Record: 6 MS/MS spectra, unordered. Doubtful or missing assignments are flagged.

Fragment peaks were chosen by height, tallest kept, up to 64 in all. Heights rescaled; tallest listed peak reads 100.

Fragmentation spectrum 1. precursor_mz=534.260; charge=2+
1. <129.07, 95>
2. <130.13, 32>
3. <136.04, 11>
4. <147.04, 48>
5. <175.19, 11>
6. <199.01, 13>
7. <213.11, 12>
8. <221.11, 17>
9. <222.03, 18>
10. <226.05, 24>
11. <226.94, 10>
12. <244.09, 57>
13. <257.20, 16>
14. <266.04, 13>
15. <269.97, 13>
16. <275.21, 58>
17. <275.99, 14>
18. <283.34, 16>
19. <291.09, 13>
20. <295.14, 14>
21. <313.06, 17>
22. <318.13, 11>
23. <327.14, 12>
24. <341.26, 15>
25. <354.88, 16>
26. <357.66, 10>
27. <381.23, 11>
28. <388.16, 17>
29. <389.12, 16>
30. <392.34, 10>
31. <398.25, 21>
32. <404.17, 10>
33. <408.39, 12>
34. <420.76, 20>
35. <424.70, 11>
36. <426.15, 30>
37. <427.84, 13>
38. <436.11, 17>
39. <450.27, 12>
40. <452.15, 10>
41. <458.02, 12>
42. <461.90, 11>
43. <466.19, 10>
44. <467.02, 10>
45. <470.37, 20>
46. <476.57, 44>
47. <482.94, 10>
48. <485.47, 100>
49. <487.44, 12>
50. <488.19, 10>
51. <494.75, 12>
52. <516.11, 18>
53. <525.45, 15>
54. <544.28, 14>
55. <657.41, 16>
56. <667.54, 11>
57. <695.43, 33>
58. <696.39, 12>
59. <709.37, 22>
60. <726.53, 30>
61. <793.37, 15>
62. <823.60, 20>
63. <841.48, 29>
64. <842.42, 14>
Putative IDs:
1) KDS[+79.9663]LGPDKK, probability 90%
Mods: phosphorylation on S3; Neutral mass: 1066.505 Da
Fragment ions:
1. <129.07, 95> y1-H2O
2. <130.13, 32> ?
3. <136.04, 11> ?
4. <147.04, 48> y1
5. <175.19, 11> ?
6. <199.01, 13> ?
7. <213.11, 12> ?
8. <221.11, 17> ?
9. <222.03, 18> ?
10. <226.05, 24> b2-H2O
11. <226.94, 10> ?
12. <244.09, 57> b2
13. <257.20, 16> y2-H2O
14. <266.04, 13> ?
15. <269.97, 13> ?
16. <275.21, 58> y2
17. <275.99, 14> ?
18. <283.34, 16> ?
19. <291.09, 13> ?
20. <295.14, 14> ?
21. <313.06, 17> b3-H3PO4
22. <318.13, 11> ?
23. <327.14, 12> ?
24. <341.26, 15> ?
25. <354.88, 16> ?
26. <357.66, 10> ?
27. <381.23, 11> ?
28. <388.16, 17> ?
29. <389.12, 16> ?
30. <392.34, 10> ?
31. <398.25, 21> ?
32. <404.17, 10> ?
33. <408.39, 12> ?
34. <420.76, 20> ?
35. <424.70, 11> ?
36. <426.15, 30> b4-H3PO4
37. <427.84, 13> ?
38. <436.11, 17> ?
39. <450.27, 12> ?
40. <452.15, 10> ?
41. <458.02, 12> ?
42. <461.90, 11> ?
43. <466.19, 10> ?
44. <467.02, 10> ?
45. <470.37, 20> y8++ or y4-NH3
46. <476.57, 44> ?
47. <482.94, 10> ?
48. <485.47, 100> precursor-H3PO4++
49. <487.44, 12> y4
50. <488.19, 10> ?
51. <494.75, 12> ?
52. <516.11, 18> ?
53. <525.45, 15> precursor-H2O++
54. <544.28, 14> y5
55. <657.41, 16> y6
56. <667.54, 11> ?
57. <695.43, 33> b7-H3PO4
58. <696.39, 12> b7-H3PO4 isotope
59. <709.37, 22> ?
60. <726.53, 30> y7-H3PO4
61. <793.37, 15> b7
62. <823.60, 20> ?
63. <841.48, 29> y8-H3PO4
64. <842.42, 14> y8-H3PO4 isotope

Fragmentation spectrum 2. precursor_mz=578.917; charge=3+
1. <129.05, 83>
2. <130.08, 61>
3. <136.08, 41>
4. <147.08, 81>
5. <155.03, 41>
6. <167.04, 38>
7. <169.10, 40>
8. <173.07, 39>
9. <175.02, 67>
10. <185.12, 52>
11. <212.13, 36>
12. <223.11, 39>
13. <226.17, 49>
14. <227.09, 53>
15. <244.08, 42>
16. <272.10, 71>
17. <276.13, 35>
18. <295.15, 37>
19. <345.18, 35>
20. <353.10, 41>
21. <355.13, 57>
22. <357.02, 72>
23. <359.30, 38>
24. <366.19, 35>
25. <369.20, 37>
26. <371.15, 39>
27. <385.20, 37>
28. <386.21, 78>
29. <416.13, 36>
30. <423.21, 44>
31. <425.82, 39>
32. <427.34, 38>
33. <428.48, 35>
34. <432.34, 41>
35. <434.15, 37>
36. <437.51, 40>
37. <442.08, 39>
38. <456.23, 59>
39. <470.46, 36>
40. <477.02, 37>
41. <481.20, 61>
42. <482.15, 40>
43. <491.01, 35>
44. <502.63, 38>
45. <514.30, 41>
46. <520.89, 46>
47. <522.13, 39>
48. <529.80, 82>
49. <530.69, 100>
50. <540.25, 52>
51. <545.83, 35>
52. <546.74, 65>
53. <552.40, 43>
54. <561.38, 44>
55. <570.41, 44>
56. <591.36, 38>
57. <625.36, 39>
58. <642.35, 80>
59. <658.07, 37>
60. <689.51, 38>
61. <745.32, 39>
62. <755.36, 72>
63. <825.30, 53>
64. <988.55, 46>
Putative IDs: no confident match
Neutral mass: 1733.729 Da

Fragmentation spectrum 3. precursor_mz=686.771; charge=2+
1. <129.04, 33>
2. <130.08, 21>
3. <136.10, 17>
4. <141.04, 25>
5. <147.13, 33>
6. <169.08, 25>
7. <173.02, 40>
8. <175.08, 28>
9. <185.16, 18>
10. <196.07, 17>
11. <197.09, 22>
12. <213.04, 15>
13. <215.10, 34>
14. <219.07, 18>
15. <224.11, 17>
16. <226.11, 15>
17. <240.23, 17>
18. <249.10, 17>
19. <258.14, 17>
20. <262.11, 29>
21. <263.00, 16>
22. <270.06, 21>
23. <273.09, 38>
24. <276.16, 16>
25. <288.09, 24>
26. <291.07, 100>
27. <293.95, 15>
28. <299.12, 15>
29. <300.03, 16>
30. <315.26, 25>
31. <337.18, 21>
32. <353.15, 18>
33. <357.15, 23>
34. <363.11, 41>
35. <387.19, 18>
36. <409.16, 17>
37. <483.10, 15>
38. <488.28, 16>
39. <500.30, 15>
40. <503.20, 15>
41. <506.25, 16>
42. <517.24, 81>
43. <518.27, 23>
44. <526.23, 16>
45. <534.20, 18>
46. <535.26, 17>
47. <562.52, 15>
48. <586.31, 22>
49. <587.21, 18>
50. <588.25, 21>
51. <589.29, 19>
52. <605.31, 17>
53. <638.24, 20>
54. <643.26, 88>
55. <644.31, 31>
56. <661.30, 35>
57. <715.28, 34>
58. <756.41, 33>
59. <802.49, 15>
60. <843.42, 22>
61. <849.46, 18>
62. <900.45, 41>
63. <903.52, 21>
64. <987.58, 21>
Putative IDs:
1) DGDSGSLGS[+79.9663]PSASR, probability 80%
2) DGDSGS[+79.9663]LGSPSASR, probability 15%
Neutral mass: 1371.527 Da
Fragment ions (best match):
1. <129.04, 33> ?
2. <130.08, 21> ?
3. <136.10, 17> ?
4. <141.04, 25> ?
5. <147.13, 33> ?
6. <169.08, 25> ?
7. <173.02, 40> b2
8. <175.08, 28> y1
9. <185.16, 18> ?
10. <196.07, 17> ?
11. <197.09, 22> ?
12. <213.04, 15> ?
13. <215.10, 34> ?
14. <219.07, 18> ?
15. <224.11, 17> ?
16. <226.11, 15> ?
17. <240.23, 17> ?
18. <249.10, 17> ?
19. <258.14, 17> ?
20. <262.11, 29> y2
21. <263.00, 16> ?
22. <270.06, 21> b3-H2O
23. <273.09, 38> ?
24. <276.16, 16> ?
25. <288.09, 24> b3
26. <291.07, 100> ?
27. <293.95, 15> ?
28. <299.12, 15> ?
29. <300.03, 16> ?
30. <315.26, 25> ?
31. <337.18, 21> ?
32. <353.15, 18> ?
33. <357.15, 23> b4-H2O
34. <363.11, 41> ?
35. <387.19, 18> ?
36. <409.16, 17> ?
37. <483.10, 15> ?
38. <488.28, 16> ?
39. <500.30, 15> ?
40. <503.20, 15> ?
41. <506.25, 16> ?
42. <517.24, 81> y5
43. <518.27, 23> y5 isotope
44. <526.23, 16> ?
45. <534.20, 18> ?
46. <535.26, 17> ?
47. <562.52, 15> ?
48. <586.31, 22> y6-H3PO4
49. <587.21, 18> ?
50. <588.25, 21> ?
51. <589.29, 19> ?
52. <605.31, 17> ?
53. <638.24, 20> ?
54. <643.26, 88> y7-H3PO4
55. <644.31, 31> y7-H3PO4 isotope
56. <661.30, 35> ?
57. <715.28, 34> ?
58. <756.41, 33> y8-H3PO4
59. <802.49, 15> ?
60. <843.42, 22> y9-H3PO4
61. <849.46, 18> ?
62. <900.45, 41> y10-H3PO4
63. <903.52, 21> ?
64. <987.58, 21> ?

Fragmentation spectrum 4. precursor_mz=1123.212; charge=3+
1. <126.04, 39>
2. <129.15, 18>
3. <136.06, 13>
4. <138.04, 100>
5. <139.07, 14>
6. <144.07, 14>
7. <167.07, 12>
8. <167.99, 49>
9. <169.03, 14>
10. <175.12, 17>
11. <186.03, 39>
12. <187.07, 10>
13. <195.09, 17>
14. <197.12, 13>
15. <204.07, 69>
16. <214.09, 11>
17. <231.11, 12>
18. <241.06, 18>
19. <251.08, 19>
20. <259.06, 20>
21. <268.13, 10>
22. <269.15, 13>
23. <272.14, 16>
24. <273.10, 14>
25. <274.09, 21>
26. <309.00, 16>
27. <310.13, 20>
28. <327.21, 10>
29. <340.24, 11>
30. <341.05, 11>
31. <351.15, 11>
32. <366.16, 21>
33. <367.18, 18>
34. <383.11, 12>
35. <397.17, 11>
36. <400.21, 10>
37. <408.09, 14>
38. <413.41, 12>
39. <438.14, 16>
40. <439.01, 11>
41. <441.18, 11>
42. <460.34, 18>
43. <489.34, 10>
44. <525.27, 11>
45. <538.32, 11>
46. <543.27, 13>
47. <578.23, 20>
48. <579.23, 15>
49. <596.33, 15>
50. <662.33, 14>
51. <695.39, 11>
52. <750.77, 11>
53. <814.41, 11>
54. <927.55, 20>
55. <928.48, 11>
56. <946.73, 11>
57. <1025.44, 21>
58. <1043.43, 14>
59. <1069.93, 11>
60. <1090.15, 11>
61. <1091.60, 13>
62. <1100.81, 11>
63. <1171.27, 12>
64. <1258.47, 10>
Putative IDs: unassigned
Neutral mass: 3366.614 Da

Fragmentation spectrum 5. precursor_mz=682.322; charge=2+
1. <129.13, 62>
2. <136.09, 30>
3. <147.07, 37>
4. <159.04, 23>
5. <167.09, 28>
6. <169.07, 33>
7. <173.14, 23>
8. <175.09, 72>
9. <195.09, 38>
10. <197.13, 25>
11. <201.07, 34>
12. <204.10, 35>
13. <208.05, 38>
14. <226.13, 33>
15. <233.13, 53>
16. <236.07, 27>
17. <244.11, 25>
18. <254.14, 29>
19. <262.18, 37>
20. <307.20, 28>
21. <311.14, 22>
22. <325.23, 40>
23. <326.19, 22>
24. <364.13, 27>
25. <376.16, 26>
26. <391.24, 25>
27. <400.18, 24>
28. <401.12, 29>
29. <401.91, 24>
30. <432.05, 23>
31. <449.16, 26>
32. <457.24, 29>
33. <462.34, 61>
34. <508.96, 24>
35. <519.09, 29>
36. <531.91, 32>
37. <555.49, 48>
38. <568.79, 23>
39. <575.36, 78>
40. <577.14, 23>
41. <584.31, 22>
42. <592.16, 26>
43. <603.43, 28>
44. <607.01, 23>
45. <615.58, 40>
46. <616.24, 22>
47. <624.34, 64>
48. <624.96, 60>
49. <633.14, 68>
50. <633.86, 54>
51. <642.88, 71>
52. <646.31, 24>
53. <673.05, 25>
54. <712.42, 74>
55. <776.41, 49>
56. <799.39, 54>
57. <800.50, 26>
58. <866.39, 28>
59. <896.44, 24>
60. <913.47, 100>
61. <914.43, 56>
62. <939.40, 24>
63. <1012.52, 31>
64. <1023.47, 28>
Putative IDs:
1) SS[+79.9663]PVNSHLSLSR, probability 90%
2) S[+79.9663]SPVNSHLSLSR, probability 10%
Mods: phosphorylation on S2; Neutral mass: 1362.629 Da
Fragment ions (best match):
1. <129.13, 62> ?
2. <136.09, 30> ?
3. <147.07, 37> ?
4. <159.04, 23> ?
5. <167.09, 28> ?
6. <169.07, 33> ?
7. <173.14, 23> ?
8. <175.09, 72> y1
9. <195.09, 38> ?
10. <197.13, 25> ?
11. <201.07, 34> ?
12. <204.10, 35> ?
13. <208.05, 38> ?
14. <226.13, 33> ?
15. <233.13, 53> ?
16. <236.07, 27> ?
17. <244.11, 25> y2-H2O
18. <254.14, 29> b3-H3PO4
19. <262.18, 37> y2
20. <307.20, 28> ?
21. <311.14, 22> ?
22. <325.23, 40> ?
23. <326.19, 22> ?
24. <364.13, 27> ?
25. <376.16, 26> ?
26. <391.24, 25> ?
27. <400.18, 24> y7++
28. <401.12, 29> ?
29. <401.91, 24> ?
30. <432.05, 23> ?
31. <449.16, 26> ?
32. <457.24, 29> y8++
33. <462.34, 61> y4
34. <508.96, 24> ?
35. <519.09, 29> ?
36. <531.91, 32> ?
37. <555.49, 48> y10++
38. <568.79, 23> ?
39. <575.36, 78> y5
40. <577.14, 23> ?
41. <584.31, 22> ?
42. <592.16, 26> ?
43. <603.43, 28> ?
44. <607.01, 23> ?
45. <615.58, 40> ?
46. <616.24, 22> ?
47. <624.34, 64> ?
48. <624.96, 60> ?
49. <633.14, 68> precursor-H3PO4++
50. <633.86, 54> ?
51. <642.88, 71> ?
52. <646.31, 24> ?
53. <673.05, 25> ?
54. <712.42, 74> y6
55. <776.41, 49> ?
56. <799.39, 54> y7
57. <800.50, 26> y7 isotope
58. <866.39, 28> ?
59. <896.44, 24> y8-NH3
60. <913.47, 100> y8
61. <914.43, 56> y8 isotope
62. <939.40, 24> ?
63. <1012.52, 31> y9
64. <1023.47, 28> ?

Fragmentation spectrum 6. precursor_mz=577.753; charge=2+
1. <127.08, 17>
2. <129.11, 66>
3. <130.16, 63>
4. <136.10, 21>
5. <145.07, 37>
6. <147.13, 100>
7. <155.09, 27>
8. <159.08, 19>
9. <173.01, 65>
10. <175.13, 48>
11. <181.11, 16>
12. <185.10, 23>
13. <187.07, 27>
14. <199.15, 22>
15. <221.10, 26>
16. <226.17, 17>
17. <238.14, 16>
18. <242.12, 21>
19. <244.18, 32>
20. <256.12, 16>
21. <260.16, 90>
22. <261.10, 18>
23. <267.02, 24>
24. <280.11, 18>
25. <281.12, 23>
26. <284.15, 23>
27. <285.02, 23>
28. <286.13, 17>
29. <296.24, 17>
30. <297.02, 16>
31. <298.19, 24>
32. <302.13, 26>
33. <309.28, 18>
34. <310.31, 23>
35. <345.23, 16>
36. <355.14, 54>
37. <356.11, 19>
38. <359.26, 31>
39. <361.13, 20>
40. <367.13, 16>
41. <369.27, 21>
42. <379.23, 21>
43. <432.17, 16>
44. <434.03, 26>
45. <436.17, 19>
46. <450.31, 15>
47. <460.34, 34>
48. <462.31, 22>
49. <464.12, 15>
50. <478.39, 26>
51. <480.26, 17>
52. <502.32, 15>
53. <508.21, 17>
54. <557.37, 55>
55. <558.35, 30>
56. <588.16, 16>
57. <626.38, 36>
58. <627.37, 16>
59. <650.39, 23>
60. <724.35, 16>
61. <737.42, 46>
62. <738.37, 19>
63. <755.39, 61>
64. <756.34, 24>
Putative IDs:
1) DGEES[+79.9663]PTVLK, probability 99%
Mods: phosphorylation on S5; Neutral mass: 1153.491 Da
Fragment ions:
1. <127.08, 17> ?
2. <129.11, 66> y1-H2O
3. <130.16, 63> ?
4. <136.10, 21> ?
5. <145.07, 37> a2
6. <147.13, 100> y1
7. <155.09, 27> b2-H2O
8. <159.08, 19> ?
9. <173.01, 65> b2
10. <175.13, 48> ?
11. <181.11, 16> ?
12. <185.10, 23> ?
13. <187.07, 27> ?
14. <199.15, 22> ?
15. <221.10, 26> ?
16. <226.17, 17> ?
17. <238.14, 16> ?
18. <242.12, 21> ?
19. <244.18, 32> ?
20. <256.12, 16> ?
21. <260.16, 90> y2
22. <261.10, 18> ?
23. <267.02, 24> ?
24. <280.11, 18> ?
25. <281.12, 23> ?
26. <284.15, 23> b3-H2O
27. <285.02, 23> ?
28. <286.13, 17> ?
29. <296.24, 17> ?
30. <297.02, 16> ?
31. <298.19, 24> ?
32. <302.13, 26> b3
33. <309.28, 18> ?
34. <310.31, 23> ?
35. <345.23, 16> ?
36. <355.14, 54> ?
37. <356.11, 19> ?
38. <359.26, 31> y3
39. <361.13, 20> ?
40. <367.13, 16> ?
41. <369.27, 21> ?
42. <379.23, 21> ?
43. <432.17, 16> ?
44. <434.03, 26> ?
45. <436.17, 19> ?
46. <450.31, 15> ?
47. <460.34, 34> y4
48. <462.31, 22> ?
49. <464.12, 15> ?
50. <478.39, 26> ?
51. <480.26, 17> ?
52. <502.32, 15> ?
53. <508.21, 17> ?
54. <557.37, 55> y5
55. <558.35, 30> ?
56. <588.16, 16> ?
57. <626.38, 36> y6-H3PO4
58. <627.37, 16> y6-H3PO4 isotope
59. <650.39, 23> ?
60. <724.35, 16> y6
61. <737.42, 46> ?
62. <738.37, 19> ?
63. <755.39, 61> y7-H3PO4
64. <756.34, 24> y7-H3PO4 isotope

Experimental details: Sample source (organism): Mus musculus. Instrument = Orbitrap Fusion Lumos. Fragment masses are of low resolution, good to about 0.5 m/z.